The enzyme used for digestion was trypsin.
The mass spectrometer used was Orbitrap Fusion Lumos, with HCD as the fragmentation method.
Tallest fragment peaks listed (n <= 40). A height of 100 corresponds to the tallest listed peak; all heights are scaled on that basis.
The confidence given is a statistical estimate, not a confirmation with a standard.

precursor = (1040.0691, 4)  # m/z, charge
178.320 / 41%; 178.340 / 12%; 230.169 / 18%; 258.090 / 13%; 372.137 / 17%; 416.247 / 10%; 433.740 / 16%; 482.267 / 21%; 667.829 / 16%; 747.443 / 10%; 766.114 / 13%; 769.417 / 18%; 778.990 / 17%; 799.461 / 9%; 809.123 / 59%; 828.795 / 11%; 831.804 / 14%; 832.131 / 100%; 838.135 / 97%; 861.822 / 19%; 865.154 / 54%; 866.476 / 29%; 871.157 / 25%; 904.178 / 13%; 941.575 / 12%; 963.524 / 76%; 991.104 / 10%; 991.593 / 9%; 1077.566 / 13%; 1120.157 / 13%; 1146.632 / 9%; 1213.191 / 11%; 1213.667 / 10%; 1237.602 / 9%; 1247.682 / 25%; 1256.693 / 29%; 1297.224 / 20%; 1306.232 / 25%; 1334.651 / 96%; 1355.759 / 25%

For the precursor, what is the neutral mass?
The neutral mass is 4156.247 Da, from (m/z − 1.00728) × 4.

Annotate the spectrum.
230.169 → whole tag
258.090 → int. PC[+57.0215]
416.247 → b1
433.740 → y8++
482.267 → y9++
667.829 → y12++
766.114 → b14+++
769.417 → y7
778.990 → b7++
809.123 → b15+++
838.135 → b16+++
866.476 → y8
871.157 → b17+++
904.178 → b18+++
941.575 → b10++
963.524 → y9
991.104 → b11++
1077.566 → y10
1120.157 → b13++
1213.191 → b15++
1237.602 → y11
1247.682 → b16-H2O++
1256.693 → b16++
1297.224 → b17-H2O++
1306.232 → b17++
1334.651 → y12
1355.759 → b18++

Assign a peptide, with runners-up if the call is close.
1) [+229.1629]-WPK[+229.1629]ETVK[+229.1629]PVEVEEGESVVLPC[+57.0215]NPPPSAEPLR - near certain

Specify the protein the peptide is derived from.
Neural cell adhesion molecule L1 (L1CAM, P32004), residues 138 to 168.

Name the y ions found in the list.
y7, y8, y9, y10, y11 and y12.

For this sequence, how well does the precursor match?
Theoretical m/z = 1040.0695, thus error = -0.3 ppm.

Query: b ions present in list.
b1, b7, b10, b11, b13, b14, b15, b16, b17 and b18.